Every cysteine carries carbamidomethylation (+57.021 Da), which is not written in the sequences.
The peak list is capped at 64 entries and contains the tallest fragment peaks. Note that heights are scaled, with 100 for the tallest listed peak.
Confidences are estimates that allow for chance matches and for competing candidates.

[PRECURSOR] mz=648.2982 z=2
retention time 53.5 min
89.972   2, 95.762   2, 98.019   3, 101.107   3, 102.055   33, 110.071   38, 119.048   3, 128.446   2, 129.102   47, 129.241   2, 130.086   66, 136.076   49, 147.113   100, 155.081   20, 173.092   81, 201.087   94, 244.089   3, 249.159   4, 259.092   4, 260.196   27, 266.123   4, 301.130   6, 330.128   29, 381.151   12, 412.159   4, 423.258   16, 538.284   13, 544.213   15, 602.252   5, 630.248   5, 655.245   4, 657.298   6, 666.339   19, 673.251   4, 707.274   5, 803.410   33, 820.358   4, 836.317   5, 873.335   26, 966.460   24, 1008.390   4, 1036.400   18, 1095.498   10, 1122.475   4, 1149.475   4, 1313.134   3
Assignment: AEEYHQDYLK (near certain)
Modified residues: none
Calculated monoisotopic mass: 1294.5830 Da
Precursor error: -0.9 ppm
Intensity explained: 91%
Backbone bonds with an ion: 8 of 9
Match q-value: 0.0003
Taxon: Helicobacter pylori
Labelled peaks: y1 (147.113); y2 (260.196); y3 (423.258); y4 (538.284); y5 (666.339); y6 (803.410); y7 (966.460); y8 (1095.498); b2 (201.087); b3 (330.128); b5 (630.248); b7 (873.335); b8 (1036.400); b9 (1149.475); y1-H2O (129.102); y1-NH3 (130.086); a2 (173.092); a5 (602.252); int QD (244.089); int EE (259.092); int HQ (266.123); int YH (301.130); int HQD (381.151); int YHQD (544.213); imm K (101.107); imm E (102.055); imm H (110.071); imm Y (136.076)

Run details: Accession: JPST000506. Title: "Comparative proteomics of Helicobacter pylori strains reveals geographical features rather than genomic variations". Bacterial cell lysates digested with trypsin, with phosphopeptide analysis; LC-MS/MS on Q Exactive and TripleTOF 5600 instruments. The sample: organism: Helicobacter pylori. Digestion enzyme: trypsin.